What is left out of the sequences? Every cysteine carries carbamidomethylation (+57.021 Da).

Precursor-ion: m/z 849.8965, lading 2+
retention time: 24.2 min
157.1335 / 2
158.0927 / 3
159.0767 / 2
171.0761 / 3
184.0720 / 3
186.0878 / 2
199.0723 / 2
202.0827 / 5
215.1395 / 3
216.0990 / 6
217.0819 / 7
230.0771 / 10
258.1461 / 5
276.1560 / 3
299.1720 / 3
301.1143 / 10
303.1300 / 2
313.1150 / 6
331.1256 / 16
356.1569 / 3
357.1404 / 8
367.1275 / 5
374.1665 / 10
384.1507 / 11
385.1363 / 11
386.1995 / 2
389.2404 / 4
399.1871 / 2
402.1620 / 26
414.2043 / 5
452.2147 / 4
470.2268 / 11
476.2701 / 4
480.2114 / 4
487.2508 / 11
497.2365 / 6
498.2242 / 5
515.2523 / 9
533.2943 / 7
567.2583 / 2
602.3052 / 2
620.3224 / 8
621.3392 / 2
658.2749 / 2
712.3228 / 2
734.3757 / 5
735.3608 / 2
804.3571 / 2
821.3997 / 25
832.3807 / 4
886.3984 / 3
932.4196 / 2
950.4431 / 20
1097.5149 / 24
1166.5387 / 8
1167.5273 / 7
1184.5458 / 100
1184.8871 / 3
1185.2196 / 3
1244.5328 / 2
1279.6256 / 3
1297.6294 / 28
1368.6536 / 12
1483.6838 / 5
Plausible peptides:
  TNN(deam)AISFESNSGSLEK	uncertain, 60%
  TN(deam)NAISFESNSGSLEK	outside chance, 35%
Precursor neutral mass: 1697.778 Da
Matched peaks (best match): int(SN-18) at 184.07; b2-17 at 199.07; int(SN) at 202.08; b2 at 216.10; int(ES) at 217.08; int(NN(deam)) at 230.08; y2-18 at 258.15; y2 at 276.16; int(NN(deam)A) at 301.11; a3 at 303.13; b3-18 at 313.12; b3 at 331.13; a4 at 374.17; b4-18 at 384.15; b4-17 at 385.14; y3 at 389.24; b4 at 402.16; y4 at 476.27; a5 at 487.25; b5-18 at 497.24; b5-17 at 498.22; b5 at 515.25; y5 at 533.29; y6 at 620.32; y7 at 734.38; y8 at 821.40; y9 at 950.44; y10 at 1097.51; y11-18 at 1166.54; y11-17 at 1167.53; y11 at 1184.55; y12-18 at 1279.63; y12 at 1297.63; y13 at 1368.65; y14 at 1483.68

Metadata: Recorded for this sample: organism: Plasmodium falciparum; strain: NF54; extract: streptavidin pull-down of biotinylated proteins; method: nanoLC-MS/MS Orbitrap Exploris 480 DDA positive mode. Digestion of the proteins employed trypsin. Fragmentation: HCD.